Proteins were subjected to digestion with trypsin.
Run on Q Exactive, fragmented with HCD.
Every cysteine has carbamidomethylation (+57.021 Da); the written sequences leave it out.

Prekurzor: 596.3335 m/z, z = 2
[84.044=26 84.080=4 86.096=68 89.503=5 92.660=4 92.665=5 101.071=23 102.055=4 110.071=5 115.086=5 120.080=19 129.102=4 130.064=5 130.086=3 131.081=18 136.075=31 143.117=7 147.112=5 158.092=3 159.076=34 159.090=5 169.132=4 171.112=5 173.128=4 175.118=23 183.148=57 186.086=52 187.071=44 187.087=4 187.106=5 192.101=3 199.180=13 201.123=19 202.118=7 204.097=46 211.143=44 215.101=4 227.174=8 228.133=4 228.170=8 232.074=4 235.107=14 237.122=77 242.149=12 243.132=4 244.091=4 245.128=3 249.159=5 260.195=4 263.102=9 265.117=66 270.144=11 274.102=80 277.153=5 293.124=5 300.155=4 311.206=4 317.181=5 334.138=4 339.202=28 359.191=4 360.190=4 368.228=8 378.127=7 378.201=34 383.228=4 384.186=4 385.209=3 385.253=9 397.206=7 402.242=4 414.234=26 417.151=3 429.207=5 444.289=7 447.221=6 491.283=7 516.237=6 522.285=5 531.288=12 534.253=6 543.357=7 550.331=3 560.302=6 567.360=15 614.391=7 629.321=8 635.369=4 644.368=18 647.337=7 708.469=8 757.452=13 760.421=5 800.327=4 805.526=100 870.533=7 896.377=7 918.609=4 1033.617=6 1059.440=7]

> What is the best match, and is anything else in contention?
* TYLISSIPLQG (prob. 0.99)

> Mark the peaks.
84.04 [immonium Q-NH3], 86.10 [immonium L/I], 101.07 [immonium Q], 136.08 [immonium Y], 186.09 [y2-H2O+], 187.07 [y2-NH3+], 204.10 [y2+], 237.12 [a2+], 265.12 [b2+], 300.16 [y3-NH3+], 317.18 [y3+], 339.20 [int. PLQ], 360.19 [b3-H2O+], 378.20 [b3+], 385.21 [int. SSIP], 397.21 [y4-NH3+], 414.23 [y4+], 491.28 [b4+], 560.30 [b5-H2O+], 647.34 [b6-H2O+], 760.42 [b7-H2O+]

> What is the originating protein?
Prolactin-inducible protein (PIP, P12273), residues 70 to 80.

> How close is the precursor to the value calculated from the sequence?
Theoretical m/z 596.3346; mass error -1.9 ppm.

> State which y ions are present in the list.
y2, y3 and y4.

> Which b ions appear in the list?
b2, b3 and b4.